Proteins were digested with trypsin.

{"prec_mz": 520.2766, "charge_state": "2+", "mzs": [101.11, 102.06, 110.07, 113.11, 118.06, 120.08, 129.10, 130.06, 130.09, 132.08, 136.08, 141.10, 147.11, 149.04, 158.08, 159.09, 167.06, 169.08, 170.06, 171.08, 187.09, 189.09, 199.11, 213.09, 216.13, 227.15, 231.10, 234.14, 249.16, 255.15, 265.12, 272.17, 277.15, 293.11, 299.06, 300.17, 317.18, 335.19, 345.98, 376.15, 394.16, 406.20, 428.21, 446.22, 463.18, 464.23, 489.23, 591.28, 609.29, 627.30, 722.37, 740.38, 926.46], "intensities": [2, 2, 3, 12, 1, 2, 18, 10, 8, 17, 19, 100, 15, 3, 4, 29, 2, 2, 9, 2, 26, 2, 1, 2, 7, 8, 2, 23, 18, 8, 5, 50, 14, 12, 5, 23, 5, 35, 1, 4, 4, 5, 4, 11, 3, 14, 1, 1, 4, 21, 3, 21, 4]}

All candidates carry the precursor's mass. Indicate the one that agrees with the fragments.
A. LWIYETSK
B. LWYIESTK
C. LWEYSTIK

LWIYETSK, candidate A. Matched b and y ions per candidate: 8 for A, 6 for B and 4 for C.

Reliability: very high, 99%
Peak labels: 272.17 a2, 335.19 y3, 159.09 Imm-W, 234.14 y2, 300.17 b2, 627.30 y5, 740.38 y6, 136.08 Imm-Y, 249.16 internal-IY-CO, 129.10 y1-H2O, 147.11 y1, 464.23 y4, 277.15 internal-IY, 293.11 internal-YE, 446.22 y4-H2O, 130.09 y1-NH3, 216.13 y2-H2O, 406.20 internal-IYE, 265.12 internal-YE-CO, 317.18 y3-H2O, 394.16 internal-YET, 376.15 internal-YET-H2O, 926.46 y7, 609.29 y5-H2O, 722.37 y6-H2O, 102.06 Imm-E, 231.10 internal-ET, 213.09 internal-ET-H2O, 171.08 internal-TS-H2O, 101.11 Imm-K, 189.09 internal-TS